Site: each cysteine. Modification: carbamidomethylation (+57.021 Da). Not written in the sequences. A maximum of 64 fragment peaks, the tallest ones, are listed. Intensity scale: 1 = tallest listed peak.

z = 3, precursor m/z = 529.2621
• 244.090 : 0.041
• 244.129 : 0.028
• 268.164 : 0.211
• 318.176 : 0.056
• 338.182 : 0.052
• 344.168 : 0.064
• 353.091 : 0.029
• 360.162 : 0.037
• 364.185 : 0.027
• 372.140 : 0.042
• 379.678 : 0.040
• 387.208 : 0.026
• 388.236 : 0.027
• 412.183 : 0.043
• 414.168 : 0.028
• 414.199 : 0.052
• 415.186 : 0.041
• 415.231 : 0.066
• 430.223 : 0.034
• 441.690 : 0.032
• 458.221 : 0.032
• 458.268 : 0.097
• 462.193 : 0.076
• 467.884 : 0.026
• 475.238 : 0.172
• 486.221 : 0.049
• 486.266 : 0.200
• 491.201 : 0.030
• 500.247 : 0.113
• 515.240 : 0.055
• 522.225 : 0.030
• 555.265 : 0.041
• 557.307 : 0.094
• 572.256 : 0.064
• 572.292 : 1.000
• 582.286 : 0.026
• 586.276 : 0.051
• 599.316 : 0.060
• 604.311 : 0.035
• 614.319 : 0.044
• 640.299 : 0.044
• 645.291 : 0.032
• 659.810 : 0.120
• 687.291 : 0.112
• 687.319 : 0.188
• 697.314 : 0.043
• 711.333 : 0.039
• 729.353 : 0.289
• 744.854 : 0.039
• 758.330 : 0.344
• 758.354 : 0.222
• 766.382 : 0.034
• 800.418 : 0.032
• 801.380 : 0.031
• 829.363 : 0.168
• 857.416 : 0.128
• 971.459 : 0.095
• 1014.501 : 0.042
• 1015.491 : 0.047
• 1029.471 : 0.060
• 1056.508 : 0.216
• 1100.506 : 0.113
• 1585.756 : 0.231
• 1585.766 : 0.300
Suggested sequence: PGLFAAGDVADPHYR (prob. 99%)
Modifications: none | Calculated mass: 1584.7685 Da | Precursor mass error: -2.5 ppm | Intensity explained: 59% | Species: Akkermansia muciniphila | Precursor neutral mass: 1584.764 Da | Peptide ends: one end was not made by the enzyme | Stretches of unproven order: G2-L3, Y14-R15
Matched peaks:
- 338.182: y2 +YR
- 475.238: y3 +H
- 572.292: y4 +P
- 687.319: y5 +D
- 344.168: y5++
- 758.354: y6 +A
- 379.678: y6++
- 857.416: y7 +V
- 1029.471: y9 +GD
- 515.240: y9++
- 1100.506: y10 +A
- 586.276: y11++ +A
- 659.810: y12++ +F
- 744.854: y14++ +GL
- 268.164: b3 +PGL
- 415.231: b4 +F
- 486.266: b5 +A
- 557.307: b6 +A
- 614.319: b7 +G
- 729.353: b8 +D
- 1014.501: b11 +VAD
- 458.221: y3-NH3
- 555.265: y4-NH3
- 711.333: b8-H2O
- 1585.766: prec
- 244.090: internal AGD

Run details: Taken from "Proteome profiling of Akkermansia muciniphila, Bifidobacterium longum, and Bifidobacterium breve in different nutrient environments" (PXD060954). Material from Akkermansia muciniphila ATCC BAA-835 was analysed. The sample: strain: ATCC BAA-835; treatment: monoculture; medium: BHI base medium; material: cell pellet; time: 24 h. Proteolysis was carried out with trypsin. The instrument was timsTOF Pro.